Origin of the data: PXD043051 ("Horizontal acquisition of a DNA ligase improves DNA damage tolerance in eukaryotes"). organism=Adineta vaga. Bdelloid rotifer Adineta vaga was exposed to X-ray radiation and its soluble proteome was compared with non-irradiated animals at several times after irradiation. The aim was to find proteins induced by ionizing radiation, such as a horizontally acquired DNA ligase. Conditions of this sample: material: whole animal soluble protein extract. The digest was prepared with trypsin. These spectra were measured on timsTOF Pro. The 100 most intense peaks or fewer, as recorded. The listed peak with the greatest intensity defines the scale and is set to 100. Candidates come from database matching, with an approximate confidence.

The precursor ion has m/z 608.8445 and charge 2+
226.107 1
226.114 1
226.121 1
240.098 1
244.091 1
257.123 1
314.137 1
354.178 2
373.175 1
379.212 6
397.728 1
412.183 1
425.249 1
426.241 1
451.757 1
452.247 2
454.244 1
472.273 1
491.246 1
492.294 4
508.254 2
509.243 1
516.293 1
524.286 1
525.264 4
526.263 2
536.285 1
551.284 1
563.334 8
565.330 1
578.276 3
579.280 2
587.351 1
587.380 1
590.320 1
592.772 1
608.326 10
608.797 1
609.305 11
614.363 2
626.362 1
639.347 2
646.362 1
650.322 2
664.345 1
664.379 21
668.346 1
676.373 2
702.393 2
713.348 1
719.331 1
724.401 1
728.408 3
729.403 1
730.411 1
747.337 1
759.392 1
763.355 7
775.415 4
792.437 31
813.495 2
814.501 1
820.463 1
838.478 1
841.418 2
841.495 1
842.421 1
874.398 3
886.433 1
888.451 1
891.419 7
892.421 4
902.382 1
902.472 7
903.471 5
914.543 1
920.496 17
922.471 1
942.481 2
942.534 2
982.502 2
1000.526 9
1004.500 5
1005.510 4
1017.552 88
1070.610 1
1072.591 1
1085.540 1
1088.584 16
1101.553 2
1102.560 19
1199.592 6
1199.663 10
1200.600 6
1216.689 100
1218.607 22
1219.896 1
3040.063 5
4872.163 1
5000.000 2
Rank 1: KAPQQTAIGFR (prob. 99%)
Modified residues: none; Elemental formula: C54H89N17O15; Precursor error: +1.7 ppm; Backbone bonds with an ion: 8 of 10; Measured neutral mass: 1215.674 Da; Residues whose order the peaks leave open: G9-R11
Fragment matches:
379.212  y3
492.294  y4
563.334  y5
664.379  y6
792.437  y7
920.496  y8
1017.552  y9
1088.584  y10
425.249  b4
838.478  b8
646.362  y6-H2O
775.415  y7-NH3
1000.526  y9-NH3
536.285  b5-NH3
820.463  b8-H2O
1216.689  p
226.121  internal PQ
257.123  internal QQ
354.178  internal PQQ
526.263  internal PQQTA
639.347  internal PQQTAI